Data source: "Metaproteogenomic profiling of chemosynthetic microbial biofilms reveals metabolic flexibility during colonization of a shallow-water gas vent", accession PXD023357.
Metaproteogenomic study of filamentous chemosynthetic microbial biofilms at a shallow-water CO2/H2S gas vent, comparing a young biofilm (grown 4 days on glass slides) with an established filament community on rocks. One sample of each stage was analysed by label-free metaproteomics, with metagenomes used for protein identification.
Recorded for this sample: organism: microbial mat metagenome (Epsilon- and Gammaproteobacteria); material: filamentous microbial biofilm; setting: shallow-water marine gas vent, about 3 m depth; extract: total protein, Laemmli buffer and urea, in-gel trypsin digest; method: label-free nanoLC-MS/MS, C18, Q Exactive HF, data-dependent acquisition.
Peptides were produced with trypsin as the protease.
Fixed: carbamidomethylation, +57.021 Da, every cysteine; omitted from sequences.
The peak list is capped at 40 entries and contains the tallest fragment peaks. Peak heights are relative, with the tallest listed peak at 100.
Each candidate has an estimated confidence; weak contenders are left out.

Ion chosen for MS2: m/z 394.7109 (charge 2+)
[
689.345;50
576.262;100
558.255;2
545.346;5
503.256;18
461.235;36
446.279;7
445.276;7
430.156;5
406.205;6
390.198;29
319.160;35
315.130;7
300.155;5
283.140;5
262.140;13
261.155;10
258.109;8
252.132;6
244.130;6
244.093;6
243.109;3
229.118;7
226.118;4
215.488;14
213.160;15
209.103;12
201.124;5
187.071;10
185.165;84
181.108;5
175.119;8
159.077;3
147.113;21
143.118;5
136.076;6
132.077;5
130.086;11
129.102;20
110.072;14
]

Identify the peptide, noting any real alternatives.
VLDAAGDK (0.99)

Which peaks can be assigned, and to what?
129.102 y1-18, 130.086 y1-17, 147.113 y1, 159.077 internal DA-28, 185.165 a2, 187.071 internal DA, 201.124 internal LD-28, 213.160 b2, 229.118 internal LD, 244.093 internal AGD, 244.130 y2-18, 258.109 internal DAA, 262.140 y2, 300.155 internal LDA, 315.130 internal DAAG, 319.160 y3, 390.198 y4, 461.235 y5, 558.255 y6-18, 576.262 y6, 689.345 y7

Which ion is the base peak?
The signal at m/z 576.262 corresponds to y6, namely the last 6 residues (DAAGDK), charge 1+.